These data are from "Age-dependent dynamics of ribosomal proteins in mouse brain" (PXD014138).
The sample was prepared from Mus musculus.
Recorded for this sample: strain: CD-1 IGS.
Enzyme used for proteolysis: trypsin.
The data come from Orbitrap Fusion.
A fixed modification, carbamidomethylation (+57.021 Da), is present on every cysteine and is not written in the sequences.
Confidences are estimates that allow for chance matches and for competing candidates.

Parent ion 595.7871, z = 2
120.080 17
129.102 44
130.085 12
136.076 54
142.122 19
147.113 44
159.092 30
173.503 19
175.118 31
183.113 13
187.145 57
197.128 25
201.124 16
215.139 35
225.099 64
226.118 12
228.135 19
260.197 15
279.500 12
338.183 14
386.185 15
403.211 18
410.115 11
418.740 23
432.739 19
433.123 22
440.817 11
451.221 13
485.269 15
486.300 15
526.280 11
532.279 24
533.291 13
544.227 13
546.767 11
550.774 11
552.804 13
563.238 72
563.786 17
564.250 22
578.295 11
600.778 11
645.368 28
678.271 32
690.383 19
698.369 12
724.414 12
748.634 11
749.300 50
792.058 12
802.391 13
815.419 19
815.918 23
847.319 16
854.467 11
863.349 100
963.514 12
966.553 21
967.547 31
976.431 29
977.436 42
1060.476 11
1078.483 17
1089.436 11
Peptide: LTINADCPMR
Confidence in the match: very high
Mods: only the fixed ones
Formula: C48H83N15O16S2
Monoisotopic mass: 1189.5584 Da
Ions assigned:
175.118: y1
187.145: a2
197.128: b2-H2O
215.139: b2
386.185: y3-NH3
403.211: y3
563.238: y4
678.271: y5
749.300: y6
863.349: y7
976.431: y8